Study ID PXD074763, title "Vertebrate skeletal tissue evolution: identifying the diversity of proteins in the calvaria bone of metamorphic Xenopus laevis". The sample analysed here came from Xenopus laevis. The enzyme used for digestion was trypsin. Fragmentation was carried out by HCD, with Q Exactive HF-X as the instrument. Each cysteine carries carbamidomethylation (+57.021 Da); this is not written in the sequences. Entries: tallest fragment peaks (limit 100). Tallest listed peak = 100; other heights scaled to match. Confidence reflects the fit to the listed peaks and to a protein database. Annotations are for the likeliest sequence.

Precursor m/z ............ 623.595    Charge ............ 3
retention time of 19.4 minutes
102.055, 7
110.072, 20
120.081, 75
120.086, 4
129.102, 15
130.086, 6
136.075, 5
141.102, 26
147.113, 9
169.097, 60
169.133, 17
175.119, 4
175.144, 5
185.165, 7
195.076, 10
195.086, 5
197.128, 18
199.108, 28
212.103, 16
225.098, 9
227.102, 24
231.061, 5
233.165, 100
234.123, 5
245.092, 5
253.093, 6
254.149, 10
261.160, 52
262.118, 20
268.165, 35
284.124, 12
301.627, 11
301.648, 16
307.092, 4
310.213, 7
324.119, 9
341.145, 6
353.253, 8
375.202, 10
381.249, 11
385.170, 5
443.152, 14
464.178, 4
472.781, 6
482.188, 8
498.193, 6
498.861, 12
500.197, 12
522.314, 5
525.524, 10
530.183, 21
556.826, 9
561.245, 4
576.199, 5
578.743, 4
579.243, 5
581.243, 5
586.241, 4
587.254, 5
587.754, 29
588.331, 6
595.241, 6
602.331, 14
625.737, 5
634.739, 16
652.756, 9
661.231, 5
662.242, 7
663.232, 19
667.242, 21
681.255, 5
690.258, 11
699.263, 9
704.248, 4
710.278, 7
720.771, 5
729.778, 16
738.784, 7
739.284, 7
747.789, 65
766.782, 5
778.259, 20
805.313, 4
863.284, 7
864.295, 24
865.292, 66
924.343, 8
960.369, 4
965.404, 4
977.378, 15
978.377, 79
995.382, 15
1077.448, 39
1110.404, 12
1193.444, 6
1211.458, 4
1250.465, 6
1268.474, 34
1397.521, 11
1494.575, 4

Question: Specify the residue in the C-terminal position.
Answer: Glycine (G)

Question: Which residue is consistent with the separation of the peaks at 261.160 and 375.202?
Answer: Observed 114.042, residue mass 114.043, matched to asparagine (N).

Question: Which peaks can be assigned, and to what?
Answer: [(443.152, "y4"), (530.183, "y5 +S"), (667.242, "y6 +H"), (924.343, "y8 +EQ"), (995.382, "y9 +A"), (498.193, "y9^2"), (1110.404, "y10 +D"), (1211.458, "y11 +T"), (1268.474, "y12 +G"), (634.739, "y12^2"), (1397.521, "y13 +E"), (699.263, "y13^2"), (1494.575, "y14 +P"), (747.789, "y14^2"), (498.861, "y14^3"), (261.160, "b2 +IF"), (375.202, "b3 +N"), (977.378, "y9-H2O"), (1193.444, "y11-H2O"), (1250.465, "y12-H2O"), (625.737, "y12-H2O^2"), (690.258, "y13-H2O^2"), (738.784, "y14-H2O^2"), (233.165, "a2"), (284.124, "int PEG"), (341.145, "int NPE"), (385.170, "int PEGT"), (500.197, "int PEGTD"), (102.055, "Imm-E"), (110.072, "Imm-H"), (120.081, "Imm-F"), (739.284, "y14-H2O^2 iso1")]

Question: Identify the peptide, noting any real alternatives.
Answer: IFNPEGTDAEQHSHDDG (prob. 99%)